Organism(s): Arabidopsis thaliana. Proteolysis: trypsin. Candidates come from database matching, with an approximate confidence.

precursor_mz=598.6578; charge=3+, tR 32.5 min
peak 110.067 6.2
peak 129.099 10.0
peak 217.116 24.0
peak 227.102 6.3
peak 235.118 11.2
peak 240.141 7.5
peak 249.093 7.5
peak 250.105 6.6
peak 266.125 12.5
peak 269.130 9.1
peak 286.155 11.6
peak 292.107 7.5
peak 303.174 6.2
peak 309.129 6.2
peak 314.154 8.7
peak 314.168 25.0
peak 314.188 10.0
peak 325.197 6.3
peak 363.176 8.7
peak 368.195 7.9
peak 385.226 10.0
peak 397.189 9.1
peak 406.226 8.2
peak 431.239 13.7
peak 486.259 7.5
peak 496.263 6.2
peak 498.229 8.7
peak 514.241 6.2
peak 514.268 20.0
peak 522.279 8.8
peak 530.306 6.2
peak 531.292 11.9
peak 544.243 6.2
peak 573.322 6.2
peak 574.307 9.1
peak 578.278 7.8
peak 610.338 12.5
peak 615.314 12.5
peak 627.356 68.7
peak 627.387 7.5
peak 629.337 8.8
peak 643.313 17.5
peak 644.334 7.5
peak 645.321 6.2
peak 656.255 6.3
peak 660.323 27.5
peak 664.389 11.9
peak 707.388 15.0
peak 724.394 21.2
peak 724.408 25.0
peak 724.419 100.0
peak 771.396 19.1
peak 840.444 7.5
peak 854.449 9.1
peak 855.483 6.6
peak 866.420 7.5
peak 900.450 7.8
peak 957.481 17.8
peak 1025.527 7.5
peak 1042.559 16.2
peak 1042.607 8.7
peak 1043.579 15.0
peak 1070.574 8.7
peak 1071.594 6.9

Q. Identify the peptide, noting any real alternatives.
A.
  ERVEEKEGIPPVQQR (prob. 0.99)

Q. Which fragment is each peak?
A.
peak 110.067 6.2 ?
peak 129.099 10.0 ?
peak 217.116 24.0 ?
peak 227.102 6.3 ?
peak 235.118 11.2 ?
peak 240.141 7.5 ?
peak 249.093 7.5 ?
peak 250.105 6.6 ?
peak 266.125 12.5 ?
peak 269.130 9.1 b2-NH3
peak 286.155 11.6 b2
peak 292.107 7.5 ?
peak 303.174 6.2 y2
peak 309.129 6.2 ?
peak 314.154 8.7 ?
peak 314.168 25.0 ?
peak 314.188 10.0 y5++
peak 325.197 6.3 ?
peak 363.176 8.7 ?
peak 368.195 7.9 b3-NH3
peak 385.226 10.0 b3
peak 397.189 9.1 ?
peak 406.226 8.2 ?
peak 431.239 13.7 y3
peak 486.259 7.5 int(VEEK)
peak 496.263 6.2 b4-H2O
peak 498.229 8.7 ?
peak 514.241 6.2 ?
peak 514.268 20.0 b4
peak 522.279 8.8 ?
peak 530.306 6.2 y4
peak 531.292 11.9 ?
peak 544.243 6.2 ?
peak 573.322 6.2 ?
peak 574.307 9.1 ?
peak 578.278 7.8 ?
peak 610.338 12.5 y5-NH3
peak 615.314 12.5 a5
peak 627.356 68.7 y5
peak 627.387 7.5 ?
peak 629.337 8.8 ?
peak 643.313 17.5 b5
peak 644.334 7.5 ?
peak 645.321 6.2 ?
peak 656.255 6.3 ?
peak 660.323 27.5 ?
peak 664.389 11.9 ?
peak 707.388 15.0 y6-NH3
peak 724.394 21.2 ?
peak 724.408 25.0 y6
peak 724.419 100.0 ?
peak 771.396 19.1 b6
peak 840.444 7.5 ?
peak 854.449 9.1 ?
peak 855.483 6.6 ?
peak 866.420 7.5 ?
peak 900.450 7.8 b7
peak 957.481 17.8 b8
peak 1025.527 7.5 ?
peak 1042.559 16.2 a9
peak 1042.607 8.7 ?
peak 1043.579 15.0 ?
peak 1070.574 8.7 b9
peak 1071.594 6.9 ?